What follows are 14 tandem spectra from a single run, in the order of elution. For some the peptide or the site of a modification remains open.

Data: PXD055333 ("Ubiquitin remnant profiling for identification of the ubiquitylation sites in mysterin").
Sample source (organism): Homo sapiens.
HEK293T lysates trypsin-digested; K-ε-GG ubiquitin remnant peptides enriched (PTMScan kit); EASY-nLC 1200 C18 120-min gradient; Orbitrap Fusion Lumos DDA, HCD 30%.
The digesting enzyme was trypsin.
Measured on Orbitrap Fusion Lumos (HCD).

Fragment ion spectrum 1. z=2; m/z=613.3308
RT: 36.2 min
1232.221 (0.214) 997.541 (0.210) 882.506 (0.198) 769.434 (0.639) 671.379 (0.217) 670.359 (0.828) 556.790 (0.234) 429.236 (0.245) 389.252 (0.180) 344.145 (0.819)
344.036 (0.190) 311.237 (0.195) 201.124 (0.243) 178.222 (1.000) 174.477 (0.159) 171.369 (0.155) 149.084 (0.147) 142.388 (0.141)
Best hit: IDDIVSGHK[+114.0429]K
Posterior probability: 85%
Could also be: IDDIVSGHKK[+114.0429] (15%)
The doubt is over which residue is modified.
What each peak is (best match):
y2 389.252
y5 670.359
y6 769.434
y7 882.506
y8 997.541
y9^2 556.790
b3 344.145
a2 201.124

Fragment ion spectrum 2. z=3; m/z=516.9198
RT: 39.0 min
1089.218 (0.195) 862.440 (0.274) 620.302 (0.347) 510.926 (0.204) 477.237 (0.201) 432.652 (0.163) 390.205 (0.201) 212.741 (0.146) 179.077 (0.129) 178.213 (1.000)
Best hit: AQLENMK[+114.0429]TESQR
Posterior probability: 90%
What each peak is:
y3 390.205
y5 620.302
y6 862.440

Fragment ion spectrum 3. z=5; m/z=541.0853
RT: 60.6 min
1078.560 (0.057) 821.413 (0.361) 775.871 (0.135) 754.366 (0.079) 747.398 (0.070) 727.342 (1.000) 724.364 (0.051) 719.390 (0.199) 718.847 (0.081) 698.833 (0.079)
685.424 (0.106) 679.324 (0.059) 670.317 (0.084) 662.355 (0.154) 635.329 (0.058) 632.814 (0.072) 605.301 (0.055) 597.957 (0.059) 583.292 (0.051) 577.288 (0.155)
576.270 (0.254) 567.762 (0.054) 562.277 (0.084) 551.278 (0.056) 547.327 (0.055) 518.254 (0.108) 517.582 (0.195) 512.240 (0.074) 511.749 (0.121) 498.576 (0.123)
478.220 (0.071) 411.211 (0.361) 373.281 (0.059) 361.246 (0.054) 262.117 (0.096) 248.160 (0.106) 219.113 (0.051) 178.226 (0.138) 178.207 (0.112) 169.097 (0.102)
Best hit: KQALAEHEDELPEHFK[+114.0429]PSQLIK
Posterior probability: 80%
Could also be: KQALAEHEDELPEHFKPSQLIK[+114.0429] (5%)
The doubt is over which residue is modified.
What each peak is (best match):
y3 373.281
y6 685.424
y11^2 719.390
b9^2 511.749
b10^2 576.270
b11^2 632.814
y10-NH3^2 662.355
b10-NH3^2 567.762

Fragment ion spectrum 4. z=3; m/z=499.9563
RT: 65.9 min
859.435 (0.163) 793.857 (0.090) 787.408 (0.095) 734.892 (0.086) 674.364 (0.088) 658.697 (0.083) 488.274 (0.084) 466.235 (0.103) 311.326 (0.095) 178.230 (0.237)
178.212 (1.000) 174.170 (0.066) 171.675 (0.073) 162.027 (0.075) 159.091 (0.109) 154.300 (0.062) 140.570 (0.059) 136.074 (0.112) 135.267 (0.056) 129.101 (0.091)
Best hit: LAVIK[+114.0429]NAWLAER
Posterior probability: 90%
What each peak is:
y4 488.274
y5 674.364
y7 859.435
immonium W 159.091

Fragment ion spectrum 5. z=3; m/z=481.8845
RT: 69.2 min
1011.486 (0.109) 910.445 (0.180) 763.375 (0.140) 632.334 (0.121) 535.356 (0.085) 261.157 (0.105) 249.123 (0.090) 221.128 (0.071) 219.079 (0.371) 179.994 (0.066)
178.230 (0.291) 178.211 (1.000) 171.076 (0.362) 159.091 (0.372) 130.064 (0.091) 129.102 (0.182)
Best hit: DMWTFMK[+114.0429]ENK
Posterior probability: 98%
What each peak is:
y2 261.157
y4 632.334
y5 763.375
y6 910.445
y7 1011.486
y1-H2O 129.102
a2 219.079
immonium W 159.091

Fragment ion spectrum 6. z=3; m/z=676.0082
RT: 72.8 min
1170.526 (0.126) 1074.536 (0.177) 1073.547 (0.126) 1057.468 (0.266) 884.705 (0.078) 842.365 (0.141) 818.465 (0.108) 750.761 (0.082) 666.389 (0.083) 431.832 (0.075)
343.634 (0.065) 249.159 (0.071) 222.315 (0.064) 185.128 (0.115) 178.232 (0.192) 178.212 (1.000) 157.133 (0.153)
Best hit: ALVGLC[+57.0215]K[+114.0429]LGSAGGTDFSMK
Posterior probability: 60%
What each peak is:
y8 842.365
y11 1057.468
y12 1170.526
b2 185.128
a2 157.133

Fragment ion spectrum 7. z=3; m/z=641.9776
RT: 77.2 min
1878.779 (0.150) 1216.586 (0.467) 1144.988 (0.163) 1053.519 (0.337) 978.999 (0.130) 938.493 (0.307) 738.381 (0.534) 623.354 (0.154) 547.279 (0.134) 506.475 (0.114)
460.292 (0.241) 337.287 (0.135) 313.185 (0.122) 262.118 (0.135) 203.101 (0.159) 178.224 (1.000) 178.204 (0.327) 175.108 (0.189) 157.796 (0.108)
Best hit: TTGFGMIYDSLDYAK[+114.0429]K
Posterior probability: 85%
What each peak is:
y3 460.292
y4 623.354
y5 738.381
y7 938.493
y8 1053.519
y9 1216.586
b2 203.101
a2 175.108
internal GFG 262.118

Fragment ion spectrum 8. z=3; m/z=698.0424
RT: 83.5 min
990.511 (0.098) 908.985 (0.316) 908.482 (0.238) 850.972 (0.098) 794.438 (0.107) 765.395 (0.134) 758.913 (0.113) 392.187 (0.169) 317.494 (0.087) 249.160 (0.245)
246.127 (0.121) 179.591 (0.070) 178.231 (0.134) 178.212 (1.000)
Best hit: LYDLAK[+114.0429]NADKVLELMNK
Posterior probability: 60%
Could also be: LYDLAKNADK[+114.0429]VLELMNK (25%)
The doubt is over which residue is modified.
What each peak is (best match):
y12^2 758.913
y15^2 908.482
b3 392.187
b13^2 794.438
b14^2 850.972
a2 249.160
y15^2+i 908.985

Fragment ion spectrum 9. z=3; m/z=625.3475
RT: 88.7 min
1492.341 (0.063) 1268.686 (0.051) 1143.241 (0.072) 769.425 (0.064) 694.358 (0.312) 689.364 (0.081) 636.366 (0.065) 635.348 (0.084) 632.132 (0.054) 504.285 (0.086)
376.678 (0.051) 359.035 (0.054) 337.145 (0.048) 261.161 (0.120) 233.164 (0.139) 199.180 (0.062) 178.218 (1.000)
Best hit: FLILPDMLK[+114.0429]NAPM[+15.9949]LK
Posterior probability: 90%
What each peak is:
y4 504.285
y6 689.364
y11^2 694.358
b2 261.161
a2 233.164

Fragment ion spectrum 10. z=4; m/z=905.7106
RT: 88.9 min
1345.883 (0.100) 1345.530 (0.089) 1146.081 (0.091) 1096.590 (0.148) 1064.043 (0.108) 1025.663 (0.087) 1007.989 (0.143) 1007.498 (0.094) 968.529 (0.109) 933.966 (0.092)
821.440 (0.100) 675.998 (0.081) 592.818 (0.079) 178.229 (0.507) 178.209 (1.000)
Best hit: ALKLPSTGEGTQFYLFENVDNAQQFK[+114.0429]QLYR
Posterior probability: 60%
What each peak is:
y6 968.529
y7 1096.590
y14^2 933.966
y15^2 1007.498
y16^2 1064.043

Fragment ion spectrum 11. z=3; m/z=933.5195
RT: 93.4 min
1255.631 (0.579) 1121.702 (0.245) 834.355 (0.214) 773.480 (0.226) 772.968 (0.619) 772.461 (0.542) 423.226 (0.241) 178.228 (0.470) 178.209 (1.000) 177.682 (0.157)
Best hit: MIWWANKDPLPPLDPQAIK[+114.0429]PILK
Posterior probability: 35%
Could also be: MIWWANKDPLPPLDPQAIKPILK[+114.0429] (25%)
The doubt is over which residue is modified.
What each peak is (best match):
y9 1121.702
y13^2 772.461
b10 1255.631
internal DPLP 423.226
y13^2+i 772.968

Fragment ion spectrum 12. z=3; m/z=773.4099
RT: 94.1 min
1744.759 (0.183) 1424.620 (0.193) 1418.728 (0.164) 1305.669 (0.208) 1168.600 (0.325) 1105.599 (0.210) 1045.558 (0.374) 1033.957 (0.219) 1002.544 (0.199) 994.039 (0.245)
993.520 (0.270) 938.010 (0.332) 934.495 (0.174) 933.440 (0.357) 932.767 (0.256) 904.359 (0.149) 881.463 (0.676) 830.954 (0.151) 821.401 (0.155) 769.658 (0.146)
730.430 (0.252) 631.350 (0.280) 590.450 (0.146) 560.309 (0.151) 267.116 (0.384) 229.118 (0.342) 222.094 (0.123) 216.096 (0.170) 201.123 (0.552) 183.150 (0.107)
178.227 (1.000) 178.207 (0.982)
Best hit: DLSQLTK[+114.0429]LHSFLGDDVFLR
Posterior probability: 99%
What each peak is:
y7 821.401
y8 934.495
y10 1168.600
y11 1305.669
y12 1418.728
y13^2 830.954
y14^2 881.463
y15^2 938.010
y17^2 1045.558
b2 229.118
y5-H2O 631.350
y16-NH3^2 993.520
a2 201.123
internal SQ 216.096

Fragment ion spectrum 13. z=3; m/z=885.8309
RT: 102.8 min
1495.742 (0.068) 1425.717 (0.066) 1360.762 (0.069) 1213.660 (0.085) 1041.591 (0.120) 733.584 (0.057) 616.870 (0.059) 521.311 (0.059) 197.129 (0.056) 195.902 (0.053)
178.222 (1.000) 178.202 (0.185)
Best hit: QLLPMLLQGTSIFTAPK[+114.0429]EIAEIK
Posterior probability: 50%
Could also be: QLLPMLLQGTSIFTAPKEIAEIK[+114.0429] (10%)
The doubt is over which residue is modified.
What each peak is (best match):
y8 1041.591
y8^2 521.311
y10 1213.660
y11 1360.762

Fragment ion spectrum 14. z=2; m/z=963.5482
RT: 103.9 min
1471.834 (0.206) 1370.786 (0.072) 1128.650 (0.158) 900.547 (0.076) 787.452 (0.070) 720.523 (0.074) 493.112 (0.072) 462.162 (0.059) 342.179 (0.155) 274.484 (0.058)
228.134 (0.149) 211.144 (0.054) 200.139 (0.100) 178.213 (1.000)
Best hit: NINITK[+114.0429]DLLDLLVEAK
Posterior probability: 90%
What each peak is:
y7 787.452
y8 900.547
y10 1128.650
y11 1370.786
y12 1471.834
b2 228.134
b3 342.179
a2 200.139